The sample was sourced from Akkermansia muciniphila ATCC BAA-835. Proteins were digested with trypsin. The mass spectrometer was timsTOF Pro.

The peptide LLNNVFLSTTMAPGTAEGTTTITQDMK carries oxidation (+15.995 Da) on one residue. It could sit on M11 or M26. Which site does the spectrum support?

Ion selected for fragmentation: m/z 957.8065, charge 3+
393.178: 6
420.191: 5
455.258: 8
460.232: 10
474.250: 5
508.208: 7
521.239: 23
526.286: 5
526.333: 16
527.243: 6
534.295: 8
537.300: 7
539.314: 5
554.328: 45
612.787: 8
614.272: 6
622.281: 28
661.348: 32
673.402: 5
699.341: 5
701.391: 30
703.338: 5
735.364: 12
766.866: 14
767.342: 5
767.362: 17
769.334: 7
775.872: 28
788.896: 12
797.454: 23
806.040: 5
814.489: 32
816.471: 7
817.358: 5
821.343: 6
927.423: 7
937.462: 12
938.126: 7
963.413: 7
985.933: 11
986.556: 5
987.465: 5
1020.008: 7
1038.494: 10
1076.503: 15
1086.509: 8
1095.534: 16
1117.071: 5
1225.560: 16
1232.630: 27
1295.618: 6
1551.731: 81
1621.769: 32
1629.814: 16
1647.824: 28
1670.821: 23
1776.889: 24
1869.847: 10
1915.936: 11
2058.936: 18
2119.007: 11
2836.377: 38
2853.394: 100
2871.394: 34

A modification at M11 accounts for y15++ at 775.872, y16 at 1621.769 and b16 at 1647.824, whereas one at M26 does not. The answer is M11, corresponding to LLNNVFLSTTM(+15.99)APGTAEGTTTITQDMK.

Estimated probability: 99%
Fragment ions:
mz,ion
393.18,y3
455.26,b4
460.23,y8-H2O++
521.24,y4
526.33,a5
537.30,b5-NH3
554.33,b5
612.79,y11++
622.28,y5
673.40,a6
701.39,b6
735.36,y6
766.87,y15-H2O++
767.36,y15-NH3++
775.87,y15++
797.45,b7-NH3
814.49,b7
937.46,y8
1038.49,y9
1095.53,y10
1232.63,b11-H2O
1295.62,y12
1621.77,y16
1629.81,b16-H2O
1647.82,b16
1776.89,b17
1869.85,y18
2119.01,b21-H2O
2871.39,p